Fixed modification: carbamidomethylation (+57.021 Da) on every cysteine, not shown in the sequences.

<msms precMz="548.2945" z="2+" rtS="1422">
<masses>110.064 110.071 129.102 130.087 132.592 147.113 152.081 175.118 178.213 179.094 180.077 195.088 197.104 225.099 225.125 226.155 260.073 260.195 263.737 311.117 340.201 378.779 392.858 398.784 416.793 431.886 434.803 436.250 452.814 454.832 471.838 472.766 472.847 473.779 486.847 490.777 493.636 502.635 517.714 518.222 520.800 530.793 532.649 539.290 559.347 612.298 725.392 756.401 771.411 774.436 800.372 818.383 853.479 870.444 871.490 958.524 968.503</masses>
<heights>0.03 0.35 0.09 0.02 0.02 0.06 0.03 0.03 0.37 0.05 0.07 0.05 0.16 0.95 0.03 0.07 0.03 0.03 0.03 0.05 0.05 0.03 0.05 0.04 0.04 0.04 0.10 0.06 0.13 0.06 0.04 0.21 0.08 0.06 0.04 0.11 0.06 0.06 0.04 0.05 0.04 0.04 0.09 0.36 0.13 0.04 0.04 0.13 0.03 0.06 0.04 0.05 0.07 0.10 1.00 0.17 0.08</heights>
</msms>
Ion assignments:
  147.113 y1 +K
  260.195 y2 +I
  559.347 y5 +PTT
  774.436 y8 +GGT
  871.490 y9 +P
  436.250 y9(2+)
  958.524 y10 +S
  225.099 b2 +HS
  129.102 y1-H2O
  130.087 y1-NH3
  853.479 y9-H2O
  818.383 b9-H2O
  197.104 a2
  539.290 p-H2O(2+)
  110.071 imm(H)
Hits:
#1 HSPGGTPTTIK	0.99
Mods: none | Chemical formula: C47H78N14O16 | Calculated monoisotopic mass: 1094.5720 Da | Matched intensity: 56% | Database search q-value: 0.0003 | Neutral mass: 1094.574 Da

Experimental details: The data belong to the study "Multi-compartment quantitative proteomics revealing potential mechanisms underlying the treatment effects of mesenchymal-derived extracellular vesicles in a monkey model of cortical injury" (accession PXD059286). Material from Macaca mulatta was analysed. Sample details: material: depleted plasma; health: cortical injury of primary motor cortex; time: 14 days after injury (before second infusion). Proteolysis: trypsin. Tandem mass spectra were obtained on Orbitrap Fusion Lumos by means of HCD fragmentation.